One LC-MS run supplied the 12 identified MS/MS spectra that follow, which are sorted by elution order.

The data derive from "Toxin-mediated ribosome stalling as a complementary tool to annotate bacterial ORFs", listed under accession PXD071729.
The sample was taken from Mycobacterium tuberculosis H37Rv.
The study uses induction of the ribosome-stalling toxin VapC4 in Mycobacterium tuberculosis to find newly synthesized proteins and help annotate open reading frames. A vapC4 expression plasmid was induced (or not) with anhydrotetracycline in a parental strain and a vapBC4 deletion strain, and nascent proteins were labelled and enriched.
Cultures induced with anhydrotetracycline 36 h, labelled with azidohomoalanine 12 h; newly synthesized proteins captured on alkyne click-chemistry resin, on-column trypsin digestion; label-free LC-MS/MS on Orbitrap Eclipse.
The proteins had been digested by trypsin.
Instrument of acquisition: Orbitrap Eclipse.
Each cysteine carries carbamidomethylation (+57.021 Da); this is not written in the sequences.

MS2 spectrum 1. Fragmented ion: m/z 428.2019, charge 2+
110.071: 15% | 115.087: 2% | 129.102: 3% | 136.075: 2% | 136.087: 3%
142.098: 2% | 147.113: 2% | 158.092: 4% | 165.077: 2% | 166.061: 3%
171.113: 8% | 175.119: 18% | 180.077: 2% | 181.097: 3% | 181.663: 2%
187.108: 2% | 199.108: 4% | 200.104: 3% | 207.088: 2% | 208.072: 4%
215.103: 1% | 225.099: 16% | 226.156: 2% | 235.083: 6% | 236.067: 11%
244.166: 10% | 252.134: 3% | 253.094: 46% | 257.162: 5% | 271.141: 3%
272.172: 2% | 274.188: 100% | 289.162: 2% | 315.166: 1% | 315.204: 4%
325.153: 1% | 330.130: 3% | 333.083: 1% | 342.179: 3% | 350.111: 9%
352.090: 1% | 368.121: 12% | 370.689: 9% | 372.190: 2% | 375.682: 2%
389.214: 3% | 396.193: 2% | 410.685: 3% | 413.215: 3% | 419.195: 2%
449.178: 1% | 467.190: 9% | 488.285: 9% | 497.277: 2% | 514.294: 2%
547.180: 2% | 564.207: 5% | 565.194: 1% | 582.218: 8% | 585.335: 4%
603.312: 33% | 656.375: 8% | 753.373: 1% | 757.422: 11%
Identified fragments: 175.119 -> y1 +R | 274.188 -> y2 +V | 389.214 -> y3 +D | 488.285 -> y4 +V | 603.312 -> y5 +D | 370.689 -> y6++ +H | 253.094 -> b2 +DH | 368.121 -> b3 +D | 467.190 -> b4 +V | 582.218 -> b5 +D | 158.092 -> y1-NH3 | 257.162 -> y2-NH3 | 372.190 -> y3-NH3 | 235.083 -> b2-H2O | 350.111 -> b3-H2O | 449.178 -> b4-H2O | 564.207 -> b5-H2O | 225.099 -> a2 | 419.195 -> p-H2O++ | 187.108 -> internal DV-CO | 215.103 -> internal DV | 330.130 -> internal DVD | 110.071 -> imm. H
Candidate peptides:
#1 DHDVDVR | 99%
PTMs: none; Chemical formula: C34H54N12O14; Theoretical neutral mass: 854.3882 Da; Intensity explained: 70%; Protein's organism: Mycobacterium tuberculosis

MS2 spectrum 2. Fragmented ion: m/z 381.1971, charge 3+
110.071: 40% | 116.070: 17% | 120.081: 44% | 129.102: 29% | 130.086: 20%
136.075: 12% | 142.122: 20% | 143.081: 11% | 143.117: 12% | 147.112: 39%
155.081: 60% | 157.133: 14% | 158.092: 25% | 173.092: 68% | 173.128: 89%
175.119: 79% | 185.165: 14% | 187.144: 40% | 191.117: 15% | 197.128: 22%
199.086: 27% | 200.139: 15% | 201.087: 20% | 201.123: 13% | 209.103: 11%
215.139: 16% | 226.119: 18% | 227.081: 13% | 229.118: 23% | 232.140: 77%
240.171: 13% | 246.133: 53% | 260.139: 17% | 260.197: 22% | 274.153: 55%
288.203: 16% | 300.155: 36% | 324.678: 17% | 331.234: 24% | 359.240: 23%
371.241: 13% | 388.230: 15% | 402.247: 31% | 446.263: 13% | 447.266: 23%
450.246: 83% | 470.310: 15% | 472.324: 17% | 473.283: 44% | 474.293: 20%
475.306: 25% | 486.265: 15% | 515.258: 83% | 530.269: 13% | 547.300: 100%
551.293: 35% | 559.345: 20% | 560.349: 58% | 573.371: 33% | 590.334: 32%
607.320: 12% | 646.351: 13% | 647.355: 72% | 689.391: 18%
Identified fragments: 175.119 -> y1 +R | 232.140 -> y2 +G | 515.258 -> y5 +PAD | 201.123 -> b2 +SL | 158.092 -> y1-NH3 | 173.128 -> a2 | 110.071 -> imm. H | 120.081 -> imm. F
Candidate peptides:
#1 SLAFAHPADGR | 90%
PTMs: none; Chemical formula: C50H76N16O15; Theoretical neutral mass: 1140.5676 Da; Intensity explained: 23%; Protein's organism: Mycobacterium tuberculosis

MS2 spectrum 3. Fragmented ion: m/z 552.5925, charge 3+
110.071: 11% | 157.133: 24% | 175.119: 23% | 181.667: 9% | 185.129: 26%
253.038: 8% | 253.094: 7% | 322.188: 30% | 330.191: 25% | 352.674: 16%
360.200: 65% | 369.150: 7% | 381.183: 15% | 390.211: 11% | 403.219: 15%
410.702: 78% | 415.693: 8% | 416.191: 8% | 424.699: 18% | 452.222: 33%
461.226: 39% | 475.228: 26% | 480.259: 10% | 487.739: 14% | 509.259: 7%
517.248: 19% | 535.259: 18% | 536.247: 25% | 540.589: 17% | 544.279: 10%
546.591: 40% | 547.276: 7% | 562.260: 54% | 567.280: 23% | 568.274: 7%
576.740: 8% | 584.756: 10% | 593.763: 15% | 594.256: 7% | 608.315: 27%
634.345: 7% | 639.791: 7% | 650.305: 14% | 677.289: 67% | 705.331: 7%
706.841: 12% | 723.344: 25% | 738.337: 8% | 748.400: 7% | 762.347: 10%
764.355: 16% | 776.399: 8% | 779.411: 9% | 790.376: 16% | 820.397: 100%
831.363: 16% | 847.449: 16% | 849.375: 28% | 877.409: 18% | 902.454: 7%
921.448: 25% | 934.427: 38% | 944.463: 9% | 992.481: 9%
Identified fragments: 175.119 -> y1 +R | 360.200 -> y3 +GQ | 475.228 -> y4 +D | 562.260 -> y5 +S | 677.289 -> y6 +D | 790.376 -> y7 +I | 877.409 -> y8 +S | 934.427 -> y9 +G | 536.247 -> y10++ +H | 593.763 -> y11++ +D | 650.305 -> y12++ +L | 706.841 -> y13++ +L | 764.355 -> y14++ +D | 584.756 -> y11-H2O++ | 567.280 -> b5-H2O | 705.331 -> b6-NH3 | 352.674 -> b6-H2O++ | 762.347 -> b7-NH3 | 381.183 -> b7-H2O++ | 849.375 -> b8-NH3 | 424.699 -> b8-H2O++ | 639.791 -> b12-H2O++ | 546.591 -> p-H2O+++ | 253.094 -> internal DH | 110.071 -> imm. H
Candidate peptides:
#1 QDLLDHGSIDSDGQR | 99%
PTMs: none; Chemical formula: C66H106N22O28; Theoretical neutral mass: 1654.7547 Da; Intensity explained: 45%; Protein's organism: Mycobacterium tuberculosis
Probable second peptide in the scan: LATPDQGFTR, 2+, precursor 553.29. Ions: 185.129 -> b2 | 480.259 -> y4 | 608.315 -> y5 | 723.344 -> y6 | 820.397 -> y7 | 921.448 -> y8 | 992.481 -> y9

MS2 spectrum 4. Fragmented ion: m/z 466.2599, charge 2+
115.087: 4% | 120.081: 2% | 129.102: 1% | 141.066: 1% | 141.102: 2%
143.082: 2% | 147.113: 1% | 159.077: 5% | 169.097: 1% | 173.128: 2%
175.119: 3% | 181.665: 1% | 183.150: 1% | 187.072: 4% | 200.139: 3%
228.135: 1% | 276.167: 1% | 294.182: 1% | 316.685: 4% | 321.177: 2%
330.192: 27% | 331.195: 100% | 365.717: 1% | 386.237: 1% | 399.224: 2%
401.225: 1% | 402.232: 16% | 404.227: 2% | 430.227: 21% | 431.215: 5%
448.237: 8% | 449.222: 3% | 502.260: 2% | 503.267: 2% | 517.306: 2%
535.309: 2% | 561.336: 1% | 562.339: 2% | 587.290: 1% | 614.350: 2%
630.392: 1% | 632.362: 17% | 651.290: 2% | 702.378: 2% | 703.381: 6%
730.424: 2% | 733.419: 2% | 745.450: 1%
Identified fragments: 147.113 -> y1 +K | 321.177 -> y3 +SS | 535.309 -> y5 +TL | 632.362 -> y6 +P | 316.685 -> y6++ | 745.450 -> y7 +L | 187.072 -> b2 +DA | 129.102 -> y1-H2O | 614.350 -> y6-H2O | 159.077 -> a2
Candidate peptides:
#1 DALPTLSSK | 90%
PTMs: none; Chemical formula: C40H70N10O15; Theoretical neutral mass: 930.5022 Da; Intensity explained: 15%; Protein's organism: Mycobacterium tuberculosis

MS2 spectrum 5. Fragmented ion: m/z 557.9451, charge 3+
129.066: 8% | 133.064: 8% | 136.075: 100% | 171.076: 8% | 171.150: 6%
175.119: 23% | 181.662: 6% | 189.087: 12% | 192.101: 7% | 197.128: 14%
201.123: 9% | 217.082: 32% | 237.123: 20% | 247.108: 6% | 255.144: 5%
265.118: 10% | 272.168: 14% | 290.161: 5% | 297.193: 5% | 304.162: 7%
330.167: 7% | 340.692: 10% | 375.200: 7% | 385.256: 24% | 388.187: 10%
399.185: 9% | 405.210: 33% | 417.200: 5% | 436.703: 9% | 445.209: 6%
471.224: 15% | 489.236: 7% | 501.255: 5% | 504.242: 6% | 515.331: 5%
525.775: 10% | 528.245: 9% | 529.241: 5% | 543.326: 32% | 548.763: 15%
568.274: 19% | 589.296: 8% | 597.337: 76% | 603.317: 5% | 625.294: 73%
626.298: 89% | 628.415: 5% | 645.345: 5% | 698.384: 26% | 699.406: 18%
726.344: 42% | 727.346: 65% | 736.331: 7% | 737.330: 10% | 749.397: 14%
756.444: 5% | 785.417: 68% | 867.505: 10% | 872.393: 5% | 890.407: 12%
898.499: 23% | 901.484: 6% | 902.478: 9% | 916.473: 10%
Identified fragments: 175.119 -> y1 +R | 304.162 -> y2 +E | 375.200 -> y3 +A | 504.242 -> y4 +E | 603.317 -> y5 +V
Candidate peptides:
#1 IAEQLEAQADVEAER | 90%
PTMs: none; Chemical formula: C69H114N20O28; Theoretical neutral mass: 1670.8111 Da; Intensity explained: 4%; Protein's organism: Mycobacterium tuberculosis
Probable second peptide in the scan: TDLSTPDLPR, 2+, precursor 557.79. Ions: 217.082 -> b2 | 330.167 -> b3 | 385.256 -> y3 | 417.200 -> b4 | 597.337 -> y5 | 698.384 -> y6 | 785.417 -> y7 | 898.499 -> y8

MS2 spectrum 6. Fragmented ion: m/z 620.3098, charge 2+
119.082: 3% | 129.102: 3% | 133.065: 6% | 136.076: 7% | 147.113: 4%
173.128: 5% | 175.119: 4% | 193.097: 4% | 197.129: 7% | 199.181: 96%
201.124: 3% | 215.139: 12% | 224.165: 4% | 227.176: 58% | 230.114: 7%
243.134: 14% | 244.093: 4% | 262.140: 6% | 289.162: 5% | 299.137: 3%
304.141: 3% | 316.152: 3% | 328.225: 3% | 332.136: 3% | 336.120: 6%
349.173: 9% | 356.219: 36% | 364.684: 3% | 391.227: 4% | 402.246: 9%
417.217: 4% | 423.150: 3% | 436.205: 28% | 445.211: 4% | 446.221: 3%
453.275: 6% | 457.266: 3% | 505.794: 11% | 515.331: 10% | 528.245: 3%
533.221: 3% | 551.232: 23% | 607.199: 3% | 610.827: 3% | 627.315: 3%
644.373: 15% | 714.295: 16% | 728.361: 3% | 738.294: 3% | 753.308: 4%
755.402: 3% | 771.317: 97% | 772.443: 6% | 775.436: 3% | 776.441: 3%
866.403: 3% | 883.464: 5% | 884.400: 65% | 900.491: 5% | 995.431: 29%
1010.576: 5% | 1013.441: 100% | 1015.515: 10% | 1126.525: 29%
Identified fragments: 147.113 -> y1 +K | 262.140 -> y2 +D | 349.173 -> y3 +S | 436.205 -> y4 +S | 551.232 -> y5 +D | 714.295 -> y6 +Y | 771.317 -> y7 +G | 884.400 -> y8 +I | 1013.441 -> y9 +E | 1126.525 -> y10 +L | 227.176 -> b2 +IL | 356.219 -> b3 +E | 129.102 -> y1-H2O | 533.221 -> y5-H2O | 753.308 -> y7-H2O | 995.431 -> y9-H2O | 199.181 -> a2 | 328.225 -> a3 | 215.139 -> internal LE-CO | 243.134 -> internal LE | 336.120 -> internal GYD | 423.150 -> internal GYDS | 136.076 -> imm. Y
Candidate peptides:
#1 ILEIGYDSSDK | 99%
PTMs: none; Chemical formula: C54H86N12O21; Theoretical neutral mass: 1238.6030 Da; Intensity explained: 77%; Protein's organism: Mycobacterium tuberculosis
Probable second peptide in the scan: TQSQTVTVDQQEILNR, 3+, precursor 620.65. Ions: 175.119 -> y1 | 230.114 -> b2 | 289.162 -> y2 | 402.246 -> y3 | 515.331 -> y4 | 644.373 -> y5 | 900.491 -> y7 | 1015.515 -> y8

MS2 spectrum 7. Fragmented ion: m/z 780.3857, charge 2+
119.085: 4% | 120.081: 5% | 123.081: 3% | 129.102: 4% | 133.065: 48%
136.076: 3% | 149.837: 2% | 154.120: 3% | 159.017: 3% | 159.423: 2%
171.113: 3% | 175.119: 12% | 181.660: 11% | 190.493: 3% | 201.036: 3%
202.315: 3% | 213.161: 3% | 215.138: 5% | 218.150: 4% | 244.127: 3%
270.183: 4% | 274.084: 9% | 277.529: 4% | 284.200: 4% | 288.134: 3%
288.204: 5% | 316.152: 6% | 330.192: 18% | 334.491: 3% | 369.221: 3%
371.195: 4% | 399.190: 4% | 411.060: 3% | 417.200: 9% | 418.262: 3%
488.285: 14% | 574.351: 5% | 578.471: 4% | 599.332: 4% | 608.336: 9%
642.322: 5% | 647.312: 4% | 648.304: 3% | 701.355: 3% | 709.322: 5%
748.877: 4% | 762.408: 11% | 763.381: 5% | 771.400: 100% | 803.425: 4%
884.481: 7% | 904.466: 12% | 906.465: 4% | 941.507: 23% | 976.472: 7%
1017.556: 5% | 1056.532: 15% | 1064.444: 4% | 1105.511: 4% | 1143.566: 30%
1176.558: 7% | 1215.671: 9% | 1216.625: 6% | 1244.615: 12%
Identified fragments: 175.119 -> y1 +R | 488.285 -> y4 +AIE | 771.400 -> y7 +PAD | 884.481 -> y8 +L | 941.507 -> y9 +G | 1056.532 -> y10 +D | 1143.566 -> y11 +S | 1244.615 -> y12 +T | 316.152 -> b3 +SDL | 417.200 -> b4 +T | 399.190 -> b4-H2O | 171.113 -> internal GL | 215.138 -> internal LT | 371.195 -> internal ADAI
Candidate peptides:
#1 SDLTSDGLPADAIER | 99%
PTMs: none; Chemical formula: C64H106N18O27; Theoretical neutral mass: 1558.7475 Da; Intensity explained: 46%; Protein's organism: Mycobacterium tuberculosis

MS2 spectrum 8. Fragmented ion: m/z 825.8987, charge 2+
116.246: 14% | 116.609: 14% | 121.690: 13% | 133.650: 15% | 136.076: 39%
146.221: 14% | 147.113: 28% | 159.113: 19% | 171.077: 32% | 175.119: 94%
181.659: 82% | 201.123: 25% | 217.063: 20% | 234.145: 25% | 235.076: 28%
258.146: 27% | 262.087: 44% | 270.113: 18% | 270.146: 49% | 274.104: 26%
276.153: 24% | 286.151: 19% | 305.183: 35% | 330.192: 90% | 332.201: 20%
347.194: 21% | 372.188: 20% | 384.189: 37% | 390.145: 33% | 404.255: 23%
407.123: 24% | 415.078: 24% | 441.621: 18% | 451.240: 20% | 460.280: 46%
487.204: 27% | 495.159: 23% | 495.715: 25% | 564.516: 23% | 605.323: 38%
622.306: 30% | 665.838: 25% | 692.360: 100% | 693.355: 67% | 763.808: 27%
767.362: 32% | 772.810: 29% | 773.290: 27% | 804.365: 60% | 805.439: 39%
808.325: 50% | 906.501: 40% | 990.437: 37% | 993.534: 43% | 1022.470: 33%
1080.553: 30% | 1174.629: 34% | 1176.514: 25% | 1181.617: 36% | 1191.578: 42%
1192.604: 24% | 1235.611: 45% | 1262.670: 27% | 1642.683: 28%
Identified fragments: 147.113 -> y1 +K | 276.153 -> y2 +E | 347.194 -> y3 +A | 460.280 -> y4 +L | 1174.629 -> y10 | 262.087 -> b2 +M(ox)N | 390.145 -> b3 +Q | 258.146 -> y2-H2O
Candidate peptides:
#1 M(ox)NQSETEIEILAEK | 90%
PTMs: oxidation on M1; Chemical formula: C68H115N17O28S; Theoretical neutral mass: 1649.7818 Da; Intensity explained: 12%; Protein's organism: Mycobacterium tuberculosis

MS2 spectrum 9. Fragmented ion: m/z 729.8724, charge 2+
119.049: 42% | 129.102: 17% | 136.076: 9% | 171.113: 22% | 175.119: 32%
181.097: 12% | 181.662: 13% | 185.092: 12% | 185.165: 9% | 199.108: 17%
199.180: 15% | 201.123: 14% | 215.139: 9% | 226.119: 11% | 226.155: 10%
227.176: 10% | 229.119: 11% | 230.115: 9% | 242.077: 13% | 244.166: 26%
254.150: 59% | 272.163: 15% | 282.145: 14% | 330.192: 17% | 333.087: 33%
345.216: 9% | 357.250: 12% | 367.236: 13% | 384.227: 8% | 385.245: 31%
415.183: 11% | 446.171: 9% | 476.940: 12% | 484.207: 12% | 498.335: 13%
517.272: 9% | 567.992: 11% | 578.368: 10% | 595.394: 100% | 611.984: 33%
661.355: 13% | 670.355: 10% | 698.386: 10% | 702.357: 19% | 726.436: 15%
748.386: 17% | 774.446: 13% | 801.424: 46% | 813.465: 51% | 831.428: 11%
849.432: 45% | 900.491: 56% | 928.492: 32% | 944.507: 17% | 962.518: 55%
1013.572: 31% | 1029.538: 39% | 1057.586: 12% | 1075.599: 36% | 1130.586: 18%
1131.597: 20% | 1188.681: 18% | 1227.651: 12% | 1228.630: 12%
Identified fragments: 175.119 -> y1 +R | 517.272 -> y5 | 702.357 -> y7 +NA | 801.424 -> y8 +V | 900.491 -> y9 +V | 1013.572 -> y10 +L | 333.087 -> b3 +GCD | 446.171 -> b4 +L
Candidate peptides:
#1 GCDLLVVNAVGEGR | 99%
PTMs: only the fixed ones; Chemical formula: C60H103N19O21S; Theoretical neutral mass: 1457.7297 Da; Intensity explained: 17%; Protein's organism: Mycobacterium tuberculosis
Probable second peptide in the scan: ASIIILTSGTTGTPK, 2+, precursor 730.42. Ions: 244.166 -> y2 | 272.163 -> b3 | 345.216 -> y3 | 385.245 -> b4 | 661.355 -> y7 | 748.386 -> y8 | 849.432 -> y9 | 962.518 -> y10 | 1075.599 -> y11 | 1188.681 -> y12

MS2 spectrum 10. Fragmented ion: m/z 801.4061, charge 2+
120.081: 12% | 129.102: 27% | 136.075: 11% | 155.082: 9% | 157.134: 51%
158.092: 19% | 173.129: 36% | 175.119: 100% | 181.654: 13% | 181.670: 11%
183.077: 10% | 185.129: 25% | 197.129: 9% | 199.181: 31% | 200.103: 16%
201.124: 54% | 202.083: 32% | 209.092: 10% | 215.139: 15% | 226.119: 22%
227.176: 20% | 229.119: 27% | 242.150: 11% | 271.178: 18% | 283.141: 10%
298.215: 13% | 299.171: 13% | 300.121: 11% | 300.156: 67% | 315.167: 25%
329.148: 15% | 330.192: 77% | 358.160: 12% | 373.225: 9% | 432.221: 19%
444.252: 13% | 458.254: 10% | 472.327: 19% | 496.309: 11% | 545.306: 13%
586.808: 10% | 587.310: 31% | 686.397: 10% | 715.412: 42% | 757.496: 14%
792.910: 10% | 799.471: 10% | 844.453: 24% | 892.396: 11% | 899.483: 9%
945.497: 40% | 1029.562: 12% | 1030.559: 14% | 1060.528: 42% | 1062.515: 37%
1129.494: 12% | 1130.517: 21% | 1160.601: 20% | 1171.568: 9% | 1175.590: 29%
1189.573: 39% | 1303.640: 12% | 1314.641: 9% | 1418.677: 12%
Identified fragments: 175.119 -> y1 +R | 432.221 -> y4 +AAD | 545.306 -> y5 +I | 715.412 -> y7 +GL | 844.453 -> y8 +E | 945.497 -> y9 +T | 1060.528 -> y10 +D | 1189.573 -> y11 +E | 185.129 -> b2 +AI | 300.156 -> b3 +D | 158.092 -> y1-NH3 | 1171.568 -> y11-H2O | 157.134 -> a2 | 298.215 -> internal LIA | 358.160 -> internal DLE
Candidate peptides:
#1 AIDLEDTEGLIAADR | 99%
PTMs: none; Chemical formula: C67H112N18O27; Theoretical neutral mass: 1600.7944 Da; Intensity explained: 37%; Protein's organism: Mycobacterium tuberculosis

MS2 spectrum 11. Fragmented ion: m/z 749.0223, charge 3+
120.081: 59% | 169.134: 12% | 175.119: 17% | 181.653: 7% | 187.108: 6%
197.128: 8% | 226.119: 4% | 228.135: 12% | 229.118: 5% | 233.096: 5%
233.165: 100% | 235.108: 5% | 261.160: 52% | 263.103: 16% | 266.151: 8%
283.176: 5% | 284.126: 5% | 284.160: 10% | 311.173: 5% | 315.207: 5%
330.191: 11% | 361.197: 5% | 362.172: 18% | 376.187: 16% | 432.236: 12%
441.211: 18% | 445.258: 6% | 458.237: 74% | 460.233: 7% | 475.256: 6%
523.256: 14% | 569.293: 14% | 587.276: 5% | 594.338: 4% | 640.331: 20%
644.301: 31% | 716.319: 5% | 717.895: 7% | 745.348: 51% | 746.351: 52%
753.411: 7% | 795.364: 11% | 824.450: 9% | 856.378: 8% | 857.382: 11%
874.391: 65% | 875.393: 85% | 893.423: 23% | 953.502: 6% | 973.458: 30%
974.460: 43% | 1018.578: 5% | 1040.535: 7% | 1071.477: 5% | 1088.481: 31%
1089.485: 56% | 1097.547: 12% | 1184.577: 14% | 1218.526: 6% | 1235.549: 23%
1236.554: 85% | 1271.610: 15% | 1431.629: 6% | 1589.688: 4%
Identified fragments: 175.119 -> y1 +R | 361.197 -> y2 +W | 432.236 -> y3 +A | 569.293 -> y4 +H | 640.331 -> y5 +A | 753.411 -> y6 +I | 824.450 -> y7 +A | 953.502 -> y8 +E | 1040.535 -> y9 +S | 1097.547 -> y10 +G | 1184.577 -> y11 +S | 1271.610 -> y12 +S | 1431.629 -> y13 +C | 716.319 -> y13++ | 1589.688 -> y15 +SA | 795.364 -> y15++ | 893.423 -> y17++ +PV | 228.135 -> b3 +AGV | 974.460 -> b10
Candidate peptides:
#1 AGVMTPVSACSSGSEAIAHAWR | 99%
PTMs: only the fixed ones; Chemical formula: C94H149N29O31S2; Theoretical neutral mass: 2244.0416 Da; Intensity explained: 19%; Protein's organism: Mycobacterium tuberculosis
Probable second peptide in the scan: FLFDVETGEPGER, 2+, precursor 748.36. Ions: 261.160 -> b2 | 458.237 -> y4 | 523.256 -> b4 | 587.276 -> y5 | 644.301 -> y6 | 745.348 -> y7 | 874.391 -> y8 | 973.458 -> y9 | 1088.481 -> y10 | 1235.549 -> y11

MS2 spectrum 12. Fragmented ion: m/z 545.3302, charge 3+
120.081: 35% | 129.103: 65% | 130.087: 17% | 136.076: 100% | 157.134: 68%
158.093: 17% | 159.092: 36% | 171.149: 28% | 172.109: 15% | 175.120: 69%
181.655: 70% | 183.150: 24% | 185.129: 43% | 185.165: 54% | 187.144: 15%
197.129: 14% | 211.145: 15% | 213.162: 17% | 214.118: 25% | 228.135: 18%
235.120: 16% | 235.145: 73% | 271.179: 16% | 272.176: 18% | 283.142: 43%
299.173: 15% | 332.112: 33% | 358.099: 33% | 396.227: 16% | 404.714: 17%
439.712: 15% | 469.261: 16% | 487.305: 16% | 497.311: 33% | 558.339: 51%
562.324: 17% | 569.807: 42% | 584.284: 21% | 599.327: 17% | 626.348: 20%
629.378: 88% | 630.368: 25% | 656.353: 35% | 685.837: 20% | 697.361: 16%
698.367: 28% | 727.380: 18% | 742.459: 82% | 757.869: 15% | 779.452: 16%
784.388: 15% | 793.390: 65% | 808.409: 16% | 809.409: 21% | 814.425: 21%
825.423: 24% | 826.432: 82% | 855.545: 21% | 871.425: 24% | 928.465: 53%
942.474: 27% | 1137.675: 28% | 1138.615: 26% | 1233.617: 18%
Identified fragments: 175.120 -> y1 +R | 487.305 -> y4 +AQL | 558.339 -> y5 +A | 629.378 -> y6 +A | 742.459 -> y7 +L | 855.545 -> y8 +I | 1137.675 -> y11 +PGQ | 213.162 -> b2 +LV | 497.311 -> b6 | 779.452 -> b9 +PGQ | 158.093 -> y1-NH3 | 271.179 -> y2-NH3 | 185.165 -> a2 | 214.118 -> internal AAA | 283.142 -> internal PGQ | 299.173 -> internal GQI | 396.227 -> internal PGQI
Candidate peptides:
#1 LVAAAAPGQILAAAQLR | 99%
PTMs: none; Chemical formula: C73H128N22O20; Theoretical neutral mass: 1632.9675 Da; Intensity explained: 30%; Protein's organism: Mycobacterium tuberculosis
Probable second peptide in the scan: VVWLPLNSAGSTVHR, 3+, precursor 545.97. Ions: 599.327 -> y5 | 656.353 -> y6 | 814.425 -> y8 | 928.465 -> y9